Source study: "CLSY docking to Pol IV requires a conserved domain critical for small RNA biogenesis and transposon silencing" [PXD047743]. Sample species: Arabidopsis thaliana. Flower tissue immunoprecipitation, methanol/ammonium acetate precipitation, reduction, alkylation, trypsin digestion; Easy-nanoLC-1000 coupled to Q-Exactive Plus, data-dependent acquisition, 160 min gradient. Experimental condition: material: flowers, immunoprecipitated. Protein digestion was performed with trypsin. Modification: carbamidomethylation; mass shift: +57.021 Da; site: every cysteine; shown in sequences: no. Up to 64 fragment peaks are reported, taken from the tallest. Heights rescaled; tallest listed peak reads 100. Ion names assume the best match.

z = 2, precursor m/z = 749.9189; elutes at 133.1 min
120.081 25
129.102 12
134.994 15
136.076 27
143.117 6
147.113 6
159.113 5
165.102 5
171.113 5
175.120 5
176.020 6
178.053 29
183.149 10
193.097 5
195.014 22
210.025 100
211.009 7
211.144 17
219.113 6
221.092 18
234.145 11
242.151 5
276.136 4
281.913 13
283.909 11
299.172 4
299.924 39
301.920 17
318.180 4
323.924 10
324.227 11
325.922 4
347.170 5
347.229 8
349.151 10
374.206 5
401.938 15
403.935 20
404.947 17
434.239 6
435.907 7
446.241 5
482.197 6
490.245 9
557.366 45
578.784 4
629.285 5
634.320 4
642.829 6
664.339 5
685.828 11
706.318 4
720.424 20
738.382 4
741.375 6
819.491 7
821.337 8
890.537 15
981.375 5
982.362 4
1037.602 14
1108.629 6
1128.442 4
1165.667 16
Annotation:
120.081: imm(F)
129.102: y1-H2O
136.076: imm(Y)
147.113: y1
193.097: a2
221.092: b2
234.145: y2
242.151: IGA internal
276.136: GAF internal
299.172: GIGA internal
318.180: FAV internal
324.227: PLI internal
347.170: GAFA internal
347.229: y3
374.206: YPL internal
557.366: y5
720.424: y6
819.491: y7
890.537: y8
1037.602: y9
1108.629: y10
1165.667: y11
Candidates, best first:
1. YGIGAFAVYPLISK, very strong, 99%
Calculated monoisotopic mass: 1497.8232 Da
Bond coverage: 11 of 13
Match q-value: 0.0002
Order not fixed by the main ion series: Y1-G2, P10-L11